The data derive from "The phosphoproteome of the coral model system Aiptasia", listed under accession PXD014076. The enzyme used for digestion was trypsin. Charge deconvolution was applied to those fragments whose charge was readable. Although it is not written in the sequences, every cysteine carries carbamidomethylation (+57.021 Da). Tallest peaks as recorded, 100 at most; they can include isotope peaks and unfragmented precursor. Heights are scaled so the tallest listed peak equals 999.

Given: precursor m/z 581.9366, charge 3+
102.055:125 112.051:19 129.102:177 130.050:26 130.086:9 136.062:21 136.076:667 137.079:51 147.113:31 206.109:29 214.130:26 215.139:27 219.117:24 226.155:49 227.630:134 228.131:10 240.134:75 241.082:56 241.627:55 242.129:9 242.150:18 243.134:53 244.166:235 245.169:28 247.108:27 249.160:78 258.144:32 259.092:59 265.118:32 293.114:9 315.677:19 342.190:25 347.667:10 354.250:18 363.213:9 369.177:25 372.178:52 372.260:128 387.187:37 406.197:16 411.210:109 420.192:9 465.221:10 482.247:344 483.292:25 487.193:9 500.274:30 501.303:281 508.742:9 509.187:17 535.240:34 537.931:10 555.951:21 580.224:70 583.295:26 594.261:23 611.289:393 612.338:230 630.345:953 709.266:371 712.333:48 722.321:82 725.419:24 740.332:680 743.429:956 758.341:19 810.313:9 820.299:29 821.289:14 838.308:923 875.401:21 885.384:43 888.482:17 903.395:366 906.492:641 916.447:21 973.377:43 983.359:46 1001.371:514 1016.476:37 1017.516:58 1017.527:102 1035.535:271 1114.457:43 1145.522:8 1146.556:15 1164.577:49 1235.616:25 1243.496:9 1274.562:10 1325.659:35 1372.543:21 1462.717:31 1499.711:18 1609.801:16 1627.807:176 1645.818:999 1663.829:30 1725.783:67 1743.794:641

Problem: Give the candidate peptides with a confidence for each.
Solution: RGQS[Phospho]AEEYLEEKPK - firm

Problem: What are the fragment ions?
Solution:
| m/z | ion |
|---|---|
| 743.429 | y6 |
| 630.345 | y5 |
| 838.308 | b7 |
| 740.332 | b7-H3PO4 |
| 136.076 | imm(Y) |
| 906.492 | y7 |
| 1743.794 | precursor |
| 1001.371 | b8 |
| 611.289 | b6-H3PO4 |
| 709.266 | b6 |
| 903.395 | b8-H3PO4 |
| 482.247 | b5-H3PO4 |
| 501.303 | y4 |
| 1035.535 | y8 |
| 244.166 | y2 |
| 612.338 | y5-H2O |
| 129.102 | y1-H2O |
| 372.260 | y3 |
| 102.055 | imm(E) |
| 411.210 | b4-H3PO4 |
| 1017.527 | y8-H2O |
| 240.134 | int(EK-H2O) |
| 580.224 | b5 |
| 259.092 | int(EE) |
| 241.082 | int(EE-H2O) |
| 241.627 | b5-H3PO4^2 |
| 243.134 | int(LE) |
| 372.178 | int(LEE) |
| 137.079 | imm(Y) iso1 |
| 1164.577 | y9 |
| 226.155 | y2-H2O |
| 983.359 | b8-H2O |
| 973.377 | a8 |
| 1114.457 | b9 |
| 387.187 | int(EEK) |
| 1016.476 | b9-H3PO4 |
| 535.240 | int(EEYL) |
| 258.144 | int(EK) |
| 265.118 | int(EY-CO) |
| 147.113 | y1 |
| 500.274 | int(LEEK) |
| 206.109 | b4-H3PO4^2 |
| 820.299 | b7-H2O |
| 245.169 | y2 iso1 |
| 215.139 | int(LE-CO) |
| 214.130 | b2 |
| 1235.616 | y10 |
| 483.292 | y4-H2O |
| 369.177 | int(EEK-H2O) |
| 342.190 | b3 |
| 725.419 | y6-H2O |
| 1372.543 | b11 |
| 315.677 | y5^2 |
| 242.150 | y4-H2O^2 |
| 1499.711 | b13-H3PO4 |
| 354.250 | y3-H2O |
| 888.482 | y7-H2O |
| 509.187 | b4 |
| 406.197 | int(EYL) |
| 821.289 | b7-NH3 |
| 1274.562 | b11-H3PO4 |
| 293.114 | int(EY) |
| 363.213 | y6-H2O^2 |
| 1243.496 | b10 |
| 810.313 | a7 |
| 242.129 | b5-H3PO4^2 iso1 |
| 130.086 | y1-NH3 |
| 508.742 | b9-H3PO4^2 |
| 1145.522 | b10-H3PO4 |

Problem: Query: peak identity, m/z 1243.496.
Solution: The annotation at m/z 1243.496 is b10, which stands for the first 10 residues (RGQSAEEYLE), charge 1+.

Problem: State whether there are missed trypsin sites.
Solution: 1, on the C-terminal side of R1.

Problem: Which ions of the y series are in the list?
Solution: y1, y2, y3, y4, y5, y6, y7, y8, y9 and y10.

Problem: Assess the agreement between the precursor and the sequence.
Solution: The theoretical m/z is 581.9365, which gives an error of +0.2 ppm.